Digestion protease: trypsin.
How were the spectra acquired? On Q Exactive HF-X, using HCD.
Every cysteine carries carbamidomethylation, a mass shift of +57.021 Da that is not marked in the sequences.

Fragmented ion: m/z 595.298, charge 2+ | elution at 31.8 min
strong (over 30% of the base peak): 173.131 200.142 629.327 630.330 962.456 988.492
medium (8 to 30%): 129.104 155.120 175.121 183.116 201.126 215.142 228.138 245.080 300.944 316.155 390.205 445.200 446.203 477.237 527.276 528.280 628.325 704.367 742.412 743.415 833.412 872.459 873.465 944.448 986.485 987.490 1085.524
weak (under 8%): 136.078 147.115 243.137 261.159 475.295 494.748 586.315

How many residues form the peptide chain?
Peptide length = 10 residues.

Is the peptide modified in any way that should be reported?
No, none to report.

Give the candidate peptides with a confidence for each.
NIEENISNEK
Estimated confidence: secure

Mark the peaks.
129.104: y1-H2O+; 147.115: y1+; 200.142: a2+; 228.138: b2+; 390.205: y3+; 477.237: y4+; 704.367: y6+; 833.412: y7+; 944.448: y8-H2O+; 962.456: y8+

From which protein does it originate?
Alanine racemase (CNY62_09360, A0A1D2LLD6, Brochothrix thermosphacta), residues 17 to 26; it is shared, with other genes numbering 1.

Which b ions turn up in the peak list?
b2.

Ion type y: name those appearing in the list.
y1, y3, y4, y6, y7 and y8.

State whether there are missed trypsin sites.
No site was missed.